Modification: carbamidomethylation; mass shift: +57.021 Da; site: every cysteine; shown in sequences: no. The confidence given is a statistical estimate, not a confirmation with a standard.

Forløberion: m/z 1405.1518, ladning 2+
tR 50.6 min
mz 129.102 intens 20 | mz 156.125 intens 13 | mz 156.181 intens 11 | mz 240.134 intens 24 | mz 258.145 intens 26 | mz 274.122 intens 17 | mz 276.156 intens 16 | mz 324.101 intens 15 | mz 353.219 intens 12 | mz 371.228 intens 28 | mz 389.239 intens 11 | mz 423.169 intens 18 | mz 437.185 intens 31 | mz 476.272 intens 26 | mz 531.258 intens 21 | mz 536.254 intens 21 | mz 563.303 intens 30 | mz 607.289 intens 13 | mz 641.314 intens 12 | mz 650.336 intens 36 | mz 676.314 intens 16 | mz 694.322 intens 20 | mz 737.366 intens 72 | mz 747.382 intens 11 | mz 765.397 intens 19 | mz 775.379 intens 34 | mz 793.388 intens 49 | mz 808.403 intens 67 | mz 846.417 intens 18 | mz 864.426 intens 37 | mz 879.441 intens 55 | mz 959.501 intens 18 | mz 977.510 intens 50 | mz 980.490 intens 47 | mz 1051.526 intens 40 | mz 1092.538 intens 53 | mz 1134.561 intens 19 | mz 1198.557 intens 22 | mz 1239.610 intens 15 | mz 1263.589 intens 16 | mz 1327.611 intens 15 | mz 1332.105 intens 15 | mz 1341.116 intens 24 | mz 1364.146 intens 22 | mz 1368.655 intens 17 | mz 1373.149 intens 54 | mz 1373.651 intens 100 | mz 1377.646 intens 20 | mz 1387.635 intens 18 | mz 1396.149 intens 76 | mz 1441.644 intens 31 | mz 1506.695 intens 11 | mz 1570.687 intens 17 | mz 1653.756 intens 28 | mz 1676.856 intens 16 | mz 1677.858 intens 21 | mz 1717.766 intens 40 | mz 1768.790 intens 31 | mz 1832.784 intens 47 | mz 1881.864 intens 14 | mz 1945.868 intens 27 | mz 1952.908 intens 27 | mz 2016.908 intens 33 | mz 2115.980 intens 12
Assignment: EKLCYVALDFENEM(ox)ATAASSSSLEK
Posterior probability: 99%
Mods: oxidation on M14 | Formula: C119H189N29O45S2 | Monoisotopic mass: 2808.2834 Da | Share of listed intensity explained: 90% | Backbone bonds with an ion: 23 of 24 | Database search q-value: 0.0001 | Precursor neutral mass: 2808.289 Da | Order not shown by the fragments: E1-K2
Assignments: 276.156 y2 +EK; 389.239 y3 +L; 476.272 y4 +S; 563.303 y5 +S; 650.336 y6 +S; 737.366 y7 +S; 808.403 y8 +A; 879.441 y9 +A; 980.490 y10 +T; 1051.526 y11 +A; 1198.557 y12 +M(ox); 1327.611 y13 +E; 1441.644 y14 +N; 1570.687 y15 +E; 1717.766 y16 +F; 1832.784 y17 +D; 1945.868 y18 +L; 2016.908 y19 +A; 2115.980 y20 +V; 258.145 b2 +EK; 371.228 b3 +L; 531.258 b4 +C; 694.322 b5 +Y; 793.388 b6 +V; 864.426 b7 +A; 977.510 b8 +L; 1092.538 b9 +D; 1239.610 b10 +F; 1368.655 b11 +E; 1332.105 b24(2+); 129.102 y1-H2O; 1134.561 y12-CH4SO; 1377.646 y14-CH4SO; 1506.695 y15-CH4SO; 1653.756 y16-CH4SO; 1768.790 y17-CH4SO; 1881.864 y18-CH4SO; 1952.908 y19-CH4SO; 240.134 b2-H2O; 353.219 b3-H2O; 676.314 b5-H2O; 775.379 b6-H2O; 846.417 b7-H2O; 959.501 b8-H2O; 765.397 a6; 1373.149 precursor-CH4SO(2+); 1396.149 precursor-H2O(2+); 274.122 int. LC; 324.101 int. CY; 423.169 int. CYV; 437.185 int. LCY; 536.254 int. LCYV; 1373.651 precursor-CH4SO(2+) iso1

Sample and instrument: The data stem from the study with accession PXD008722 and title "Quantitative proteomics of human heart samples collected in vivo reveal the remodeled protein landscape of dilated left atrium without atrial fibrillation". Biological source: Homo sapiens. Recorded for this sample: material: right atrium biopsy; clinical group: mitral valve regurgitation; fraction: 7. Cleavage enzyme: trypsin. Instrument: Q Exactive (fragmentation by HCD).